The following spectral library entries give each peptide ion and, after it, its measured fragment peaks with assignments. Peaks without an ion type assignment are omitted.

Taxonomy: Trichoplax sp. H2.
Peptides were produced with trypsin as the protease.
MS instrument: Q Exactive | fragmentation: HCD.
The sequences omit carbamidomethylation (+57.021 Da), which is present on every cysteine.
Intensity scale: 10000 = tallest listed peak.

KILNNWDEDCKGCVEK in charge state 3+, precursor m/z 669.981
147.112(10000) = y1;159.091(2943) = immonium W;242.186(2466) = b2;258.145(6255) = y2-18;276.155(2484) = y2;342.175(1726) = internal LNN
440.703(9453) = y7(2+);562.741(2083) = y9(2+);592.274(9507) = y5;664.305(2288) = precursor-17(3+);818.827(2787) = y13-17(2+);875.365(2995) = y14-17(2+)
883.874(7213) = y14(2+)
Probability: 99%